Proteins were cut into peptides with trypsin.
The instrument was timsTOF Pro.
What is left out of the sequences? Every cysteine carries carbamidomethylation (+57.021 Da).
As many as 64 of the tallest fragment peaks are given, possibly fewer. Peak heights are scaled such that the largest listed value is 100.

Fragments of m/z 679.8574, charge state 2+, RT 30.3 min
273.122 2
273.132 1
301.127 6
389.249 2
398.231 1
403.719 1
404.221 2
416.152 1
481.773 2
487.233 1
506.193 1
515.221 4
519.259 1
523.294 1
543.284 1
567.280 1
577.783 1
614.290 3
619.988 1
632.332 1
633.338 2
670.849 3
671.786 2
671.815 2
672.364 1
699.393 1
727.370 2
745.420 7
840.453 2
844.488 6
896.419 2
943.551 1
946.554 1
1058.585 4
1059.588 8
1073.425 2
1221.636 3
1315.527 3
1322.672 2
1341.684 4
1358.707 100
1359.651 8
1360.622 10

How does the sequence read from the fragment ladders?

The precursor at m/z 679.8574 with charge 2+ has a neutral mass of 1357.700 Da.

y ions: C-terminus first, starting mass water plus a proton (19.018):
y 404.221: +385.203 = a stretch that the mass alone does not identify
y 519.259: +115.038 = D
y 632.332: +113.073 = L/I
y 745.420: +113.088 = L/I
y 844.488: +99.068 = V
y 943.551: +99.063 = V
y 1058.585: +115.034 = D
y 1221.636: +163.051 = Y
Delta mass, final y ion to intact peptide (MH+): 137.07 = H

The b ions, taken from the N-terminus, build up from a proton (1.007):
b2 301.127: +300.120 = perhaps H + Y, or N + W (order unknown)
b3 416.152: +115.025 = D
b4 515.221: +99.069 = V
b5 614.290: +99.069 = V
b6 727.370: +113.080 = L/I
b7 840.453: +113.083 = L/I

Partial sequence: HYDVVLLD[385.203 Da]. Any L could be I.

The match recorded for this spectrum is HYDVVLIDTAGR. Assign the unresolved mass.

- TAGR: calculated 385.207, observed 385.203
Peptide mass: 1357.699 Da (calculated).

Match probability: 99%
Annotation: [(273.132, "a2"), (301.127, "b2"), (404.221, "y4"), (416.152, "b3"), (515.221, "b4"), (519.259, "y5"), (614.290, "b5"), (632.332, "y6"), (670.849, "precursor-H2O²⁺"), (727.370, "b6"), (745.420, "y7"), (840.453, "b7"), (844.488, "y8"), (943.551, "y9"), (1058.585, "y10"), (1221.636, "y11")]